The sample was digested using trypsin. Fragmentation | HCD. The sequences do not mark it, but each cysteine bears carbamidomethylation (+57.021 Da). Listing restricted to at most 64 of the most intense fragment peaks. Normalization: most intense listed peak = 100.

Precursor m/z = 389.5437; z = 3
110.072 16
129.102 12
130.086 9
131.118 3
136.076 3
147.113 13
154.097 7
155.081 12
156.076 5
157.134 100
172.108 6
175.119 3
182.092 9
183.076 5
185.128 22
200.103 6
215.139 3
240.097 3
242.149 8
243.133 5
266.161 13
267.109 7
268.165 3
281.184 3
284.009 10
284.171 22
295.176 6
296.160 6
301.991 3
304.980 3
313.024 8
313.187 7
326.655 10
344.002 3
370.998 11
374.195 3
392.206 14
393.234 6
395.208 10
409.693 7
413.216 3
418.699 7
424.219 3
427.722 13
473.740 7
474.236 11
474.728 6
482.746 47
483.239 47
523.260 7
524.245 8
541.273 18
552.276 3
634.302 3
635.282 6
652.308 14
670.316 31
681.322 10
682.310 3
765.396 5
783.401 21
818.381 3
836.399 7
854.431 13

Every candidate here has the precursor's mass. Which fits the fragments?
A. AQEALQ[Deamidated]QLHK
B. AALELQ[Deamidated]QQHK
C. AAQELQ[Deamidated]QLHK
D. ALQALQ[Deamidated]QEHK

Candidate D: ALQALQ[Deamidated]QEHK. Matches among the b and y ions: 3 for A, 2 for B, 2 for C and 11 for D.

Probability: 99%
Peak assignments:
- a2, 157.134
- y8-NH3++, 483.239
- y8-H2O++, 482.746
- y5, 670.316
- b2, 185.128
- y2, 284.171
- y6, 783.401
- y4, 541.273
- imm H, 110.072
- y5-H2O, 652.308
- y6++, 392.206
- y1, 147.113
- y7++, 427.722
- y7, 854.431
- y2-H2O, 266.161
- y1-H2O, 129.102
- y5-H2O++, 326.655
- y3-H2O, 395.208
- y1-NH3, 130.086
- internal LQ, 242.149
- y4-NH3, 524.245
- b3, 313.187
- y4-H2O, 523.260
- internal EH, 267.109
- internal QA-CO, 172.108
- b3-NH3, 296.160
- internal QA, 200.103
- b3-H2O, 295.176
- internal LQ[Deamidated], 243.133
- y6-H2O, 765.396
- internal LQ[Deamidated]-CO, 215.139
- y3, 413.216